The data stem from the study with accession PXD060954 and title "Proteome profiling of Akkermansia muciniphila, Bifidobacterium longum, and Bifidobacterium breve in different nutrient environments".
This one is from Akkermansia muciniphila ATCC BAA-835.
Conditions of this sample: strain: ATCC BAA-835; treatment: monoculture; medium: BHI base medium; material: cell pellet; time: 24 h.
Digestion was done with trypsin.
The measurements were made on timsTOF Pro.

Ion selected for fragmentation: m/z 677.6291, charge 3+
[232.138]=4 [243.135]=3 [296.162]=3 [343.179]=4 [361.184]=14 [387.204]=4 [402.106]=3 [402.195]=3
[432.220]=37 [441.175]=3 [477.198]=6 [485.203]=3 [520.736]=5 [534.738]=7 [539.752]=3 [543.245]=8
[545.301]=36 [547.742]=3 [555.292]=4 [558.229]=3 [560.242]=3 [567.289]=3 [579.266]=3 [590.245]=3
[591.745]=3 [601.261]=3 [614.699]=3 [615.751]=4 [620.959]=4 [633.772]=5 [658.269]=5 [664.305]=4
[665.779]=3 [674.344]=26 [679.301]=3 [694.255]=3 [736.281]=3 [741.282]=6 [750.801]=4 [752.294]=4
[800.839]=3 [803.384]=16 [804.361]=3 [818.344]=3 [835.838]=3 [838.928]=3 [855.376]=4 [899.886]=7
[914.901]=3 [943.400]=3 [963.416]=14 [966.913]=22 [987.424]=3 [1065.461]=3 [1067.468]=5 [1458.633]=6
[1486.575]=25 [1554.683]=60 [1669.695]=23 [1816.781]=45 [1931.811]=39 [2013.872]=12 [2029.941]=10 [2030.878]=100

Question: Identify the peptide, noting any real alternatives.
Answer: VDFDPHEDIC(+57.02)EEIAEGR
Probability: 99%
Not ruled out: none

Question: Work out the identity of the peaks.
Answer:
m/z 232.138: y2+ +GR
m/z 361.184: y3+ +E
m/z 432.220: y4+ +A
m/z 545.301: y5+ +I
m/z 674.344: y6+ +E
m/z 803.384: y7+ +E
m/z 402.195: y7++
m/z 963.416: y8+ +C(+57.02)
m/z 1554.683: y13+
m/z 1669.695: y14+ +D
m/z 1816.781: y15+ +F
m/z 1931.811: y16+ +D
m/z 477.198: b4+
m/z 534.738: b9++
m/z 1486.575: b12+ +C(+57.02)EE
m/z 835.838: b14++ +IA
m/z 343.179: y3-H2O+
m/z 899.886: y15-H2O++
m/z 2030.878: p+
m/z 243.135: int. EI

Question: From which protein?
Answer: DNA polymerase III subunit gamma/tau (dnaX, B2URG8), residues 70 to 86.

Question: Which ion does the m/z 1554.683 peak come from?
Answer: The identity of the m/z 1554.683 peak is y13+: the last 13 residues (PHEDICEEIAEGR), charge 1+.